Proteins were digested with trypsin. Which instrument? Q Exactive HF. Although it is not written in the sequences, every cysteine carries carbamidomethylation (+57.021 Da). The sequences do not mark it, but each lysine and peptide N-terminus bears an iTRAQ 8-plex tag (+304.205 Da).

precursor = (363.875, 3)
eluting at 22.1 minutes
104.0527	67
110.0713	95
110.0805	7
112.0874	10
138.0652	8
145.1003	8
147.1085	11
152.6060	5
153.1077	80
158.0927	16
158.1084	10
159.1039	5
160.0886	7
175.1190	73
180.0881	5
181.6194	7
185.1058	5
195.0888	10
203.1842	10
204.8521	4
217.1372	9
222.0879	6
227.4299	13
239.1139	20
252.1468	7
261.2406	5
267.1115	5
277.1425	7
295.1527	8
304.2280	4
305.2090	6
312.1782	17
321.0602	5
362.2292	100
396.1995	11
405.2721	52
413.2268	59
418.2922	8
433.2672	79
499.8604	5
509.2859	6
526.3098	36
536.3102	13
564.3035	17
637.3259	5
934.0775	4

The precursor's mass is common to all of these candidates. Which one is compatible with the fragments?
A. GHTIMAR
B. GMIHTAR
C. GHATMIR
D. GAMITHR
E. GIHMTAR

It is D, GAMITHR. In terms of matched b and y ions, the counts are 2 for A, 2 for B, 2 for C, 7 for D and 2 for E.

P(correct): 99%
Marked peaks: 104.0527 M immonium | 110.0713 H immonium | 112.0874 R-NH3 immonium | 158.0927 y1-NH3 | 175.1190 y1 | 239.1139 int TH | 295.1527 y2-NH3 | 312.1782 y2 | 362.2292 b1 | 396.1995 y3-NH3 | 405.2721 a2 | 413.2268 y3 | 433.2672 b2 | 509.2859 y4-NH3 | 526.3098 y4 | 536.3102 a3 | 564.3035 b3